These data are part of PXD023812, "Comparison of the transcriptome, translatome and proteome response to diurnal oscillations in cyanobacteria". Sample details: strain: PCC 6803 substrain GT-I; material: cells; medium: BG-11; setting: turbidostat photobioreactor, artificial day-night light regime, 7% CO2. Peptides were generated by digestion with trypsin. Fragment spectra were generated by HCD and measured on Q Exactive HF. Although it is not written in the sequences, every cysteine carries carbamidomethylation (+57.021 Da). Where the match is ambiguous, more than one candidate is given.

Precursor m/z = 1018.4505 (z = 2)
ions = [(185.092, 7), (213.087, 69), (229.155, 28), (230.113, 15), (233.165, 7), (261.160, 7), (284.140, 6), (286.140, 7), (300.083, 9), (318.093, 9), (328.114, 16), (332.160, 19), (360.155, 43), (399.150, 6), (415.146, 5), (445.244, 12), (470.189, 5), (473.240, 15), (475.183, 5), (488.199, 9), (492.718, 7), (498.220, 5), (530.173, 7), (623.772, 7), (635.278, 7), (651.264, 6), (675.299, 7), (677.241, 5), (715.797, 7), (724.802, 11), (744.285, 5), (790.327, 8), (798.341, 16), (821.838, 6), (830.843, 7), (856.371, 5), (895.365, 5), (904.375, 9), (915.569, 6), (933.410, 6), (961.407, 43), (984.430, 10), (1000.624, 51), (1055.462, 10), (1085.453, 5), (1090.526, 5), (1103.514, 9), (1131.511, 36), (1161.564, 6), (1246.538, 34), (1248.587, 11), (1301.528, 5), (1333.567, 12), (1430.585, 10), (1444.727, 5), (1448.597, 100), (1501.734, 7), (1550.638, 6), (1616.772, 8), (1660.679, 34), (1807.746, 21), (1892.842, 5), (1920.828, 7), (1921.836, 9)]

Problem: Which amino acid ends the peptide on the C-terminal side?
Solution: P, that is, proline.

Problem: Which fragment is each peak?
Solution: y2 229.155 | b5 635.278 | b6 798.341 | b7 961.407 | b9 1131.511 | b10 1246.538 | b10++ 623.772 | b11 1333.567 | b12 1448.597 | b12++ 724.802 | b14 1660.679 | b14++ 830.843 | b15 1807.746 | b15++ 904.375 | b16 1920.828 | y4-H2O 473.240 | b12-H2O 1430.585 | b12-H2O++ 715.797 | b14-H2O++ 821.838 | b15-H2O++ 895.365 | a7 933.410 | a9 1103.514 | a16 1892.842 | int. DP-CO 185.092 | int. DP 213.087 | int. FL-CO 233.165 | int. FL 261.160 | int. GLD 286.140 | int. DSD-H2O 300.083 | int. DSD 318.093 | int. DPD 328.114 | int. PDF 360.155 | int. DSDP 415.146 | int. DPDF 475.183 | b16 M+1 1921.836

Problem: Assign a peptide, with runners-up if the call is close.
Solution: FTDRDYYGLDSDPDFLP
Estimated confidence: firm

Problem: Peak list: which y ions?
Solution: y2.

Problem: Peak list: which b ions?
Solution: b5, b6, b7, b9, b10, b11, b12, b14, b15 and b16.

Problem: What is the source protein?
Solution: Slr0912 protein (slr0912, Q55376), residues 242 to 258.